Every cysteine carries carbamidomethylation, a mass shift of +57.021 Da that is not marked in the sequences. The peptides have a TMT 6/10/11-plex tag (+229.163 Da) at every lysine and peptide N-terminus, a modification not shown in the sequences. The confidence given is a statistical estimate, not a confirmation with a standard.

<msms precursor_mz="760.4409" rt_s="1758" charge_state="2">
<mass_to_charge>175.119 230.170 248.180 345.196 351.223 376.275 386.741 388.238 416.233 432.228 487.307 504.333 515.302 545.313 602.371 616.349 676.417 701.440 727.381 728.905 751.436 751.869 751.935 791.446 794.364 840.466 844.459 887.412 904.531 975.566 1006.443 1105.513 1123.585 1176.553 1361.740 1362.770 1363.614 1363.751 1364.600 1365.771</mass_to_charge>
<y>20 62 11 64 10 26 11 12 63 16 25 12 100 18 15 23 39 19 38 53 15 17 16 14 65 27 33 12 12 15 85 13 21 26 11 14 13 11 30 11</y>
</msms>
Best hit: DSLALDTAQK
Probability correct: 99%
Runners-up: none found
Molecular formula: C60[13C]8H116N14[15N]2O22 | Explained intensity: 36% | Backbone bonds with an ion: 8 of 9 | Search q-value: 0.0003
Ion assignments:
345.196,b1
230.170,intact tag
676.417,y4
844.459,b6
376.275,y1
487.307,y2-NH3
616.349,b4
545.313,b3
751.935,p-H2O^2+ iso1
432.228,b2
751.436,p-H2O^2+
975.566,y7
791.446,y5
904.531,y6
504.333,y2

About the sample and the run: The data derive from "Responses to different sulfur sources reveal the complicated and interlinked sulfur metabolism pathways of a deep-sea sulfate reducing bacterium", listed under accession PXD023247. Organism: Oceanidesulfovibrio marinus. Sample conditions: run type: fraction series; strain: CS1; material: cells. The proteins underwent trypsin digestion. The spectra come from Q Exactive Plus, and fragmentation was by HCD.